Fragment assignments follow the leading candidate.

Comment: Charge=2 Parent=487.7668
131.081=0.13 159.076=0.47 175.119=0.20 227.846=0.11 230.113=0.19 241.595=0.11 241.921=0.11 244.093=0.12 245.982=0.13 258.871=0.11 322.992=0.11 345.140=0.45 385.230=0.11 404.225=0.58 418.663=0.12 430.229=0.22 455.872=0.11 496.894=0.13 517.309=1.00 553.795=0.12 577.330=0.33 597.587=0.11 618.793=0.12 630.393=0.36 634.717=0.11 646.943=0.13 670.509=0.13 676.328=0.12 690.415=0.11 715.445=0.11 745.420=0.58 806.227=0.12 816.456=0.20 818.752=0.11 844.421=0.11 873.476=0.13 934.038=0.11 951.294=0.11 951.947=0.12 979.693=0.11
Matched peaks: 175.119 y1, 404.225 y4, 517.309 y5, 630.393 y6, 745.420 y7, 816.456 y8, 873.476 y9, 159.076 b2, 230.113 b3, 345.140 b4, 131.081 a2, 244.093 int(GAD)
Proposed peptides:
1) TGADILASAR (99%)
PTMs: none | Elemental formula: C40H71N13O15 | Monoisotopic mass: 973.5193 Da | Precursor error: -0.2 ppm | Backbone bonds with an ion: 7 of 9 | Protein match: START domain-containing protein (CHLRE_10g430300v5, A8IBG7) | Location: 12-21 | Species: Chlamydomonas reinhardtii | Precursor neutral mass: 973.519 Da

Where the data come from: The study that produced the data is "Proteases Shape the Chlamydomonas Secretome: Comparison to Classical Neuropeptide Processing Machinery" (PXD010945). The biological source of the sample is Chlamydomonas reinhardtii. Sample details: material: soluble secretome of mating gametes; extract: SDS-PAGE gel slice, tryptic digest. Proteins were cut into peptides with trypsin. The spectra were recorded on Orbitrap Fusion.